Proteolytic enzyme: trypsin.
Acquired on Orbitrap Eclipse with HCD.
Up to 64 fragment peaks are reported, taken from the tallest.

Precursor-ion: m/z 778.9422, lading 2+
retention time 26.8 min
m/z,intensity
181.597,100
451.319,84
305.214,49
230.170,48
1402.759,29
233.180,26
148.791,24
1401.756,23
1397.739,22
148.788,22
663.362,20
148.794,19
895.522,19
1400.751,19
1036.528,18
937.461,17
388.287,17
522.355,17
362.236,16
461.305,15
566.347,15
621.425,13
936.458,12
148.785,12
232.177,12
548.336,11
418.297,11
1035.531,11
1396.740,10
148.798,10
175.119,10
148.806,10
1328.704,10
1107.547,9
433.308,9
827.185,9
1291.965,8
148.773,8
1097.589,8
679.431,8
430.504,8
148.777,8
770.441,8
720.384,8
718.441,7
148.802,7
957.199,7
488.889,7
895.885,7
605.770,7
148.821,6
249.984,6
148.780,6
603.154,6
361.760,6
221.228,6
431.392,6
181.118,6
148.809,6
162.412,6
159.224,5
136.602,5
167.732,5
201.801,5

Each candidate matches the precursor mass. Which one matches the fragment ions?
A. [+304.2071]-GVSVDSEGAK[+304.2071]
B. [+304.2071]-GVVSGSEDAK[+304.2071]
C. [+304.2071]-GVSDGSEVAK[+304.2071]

C, which is [+304.2071]-GVSDGSEVAK[+304.2071]. b and y ions that find a matching peak: 6 for A, 5 for B and 10 for C.

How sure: 0.99
Assigned peaks: tag ion (305.214); b1 (362.236); a2 (433.308); y1 (451.319); b2 (461.305); y2 (522.355); b3 (548.336); y3 (621.425); b4 (663.362); b5 (720.384); b7 (936.458); b8 (1035.531)